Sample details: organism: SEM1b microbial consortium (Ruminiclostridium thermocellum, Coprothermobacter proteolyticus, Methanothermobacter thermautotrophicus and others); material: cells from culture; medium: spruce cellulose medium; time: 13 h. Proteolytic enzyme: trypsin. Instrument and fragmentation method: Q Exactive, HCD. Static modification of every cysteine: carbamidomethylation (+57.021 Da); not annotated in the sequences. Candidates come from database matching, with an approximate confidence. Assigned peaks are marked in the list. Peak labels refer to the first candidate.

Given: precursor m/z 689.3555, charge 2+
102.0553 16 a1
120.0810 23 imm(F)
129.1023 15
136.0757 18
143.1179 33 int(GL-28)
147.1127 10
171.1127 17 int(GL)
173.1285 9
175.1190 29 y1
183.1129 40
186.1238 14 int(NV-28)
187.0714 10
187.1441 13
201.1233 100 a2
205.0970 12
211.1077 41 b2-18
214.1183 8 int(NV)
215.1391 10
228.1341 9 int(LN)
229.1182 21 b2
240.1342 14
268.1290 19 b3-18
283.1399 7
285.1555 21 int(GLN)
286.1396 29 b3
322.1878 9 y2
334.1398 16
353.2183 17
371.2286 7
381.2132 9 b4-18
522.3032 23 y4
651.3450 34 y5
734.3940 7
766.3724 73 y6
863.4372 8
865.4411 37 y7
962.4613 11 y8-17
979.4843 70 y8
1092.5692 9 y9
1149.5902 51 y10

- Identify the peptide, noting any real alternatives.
  EVGLNVDESLFR
Est. probability: 99%
Also possible: none

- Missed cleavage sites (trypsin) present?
  There are none.

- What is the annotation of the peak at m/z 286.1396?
  mz=286.1396; ion=b3; description=the first 3 residues (EVG), charge 1+

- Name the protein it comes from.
  Large ribosomal subunit protein uL10 (rplJ, B5Y932, Coprothermobacter proteolyticus), residues 66 to 77.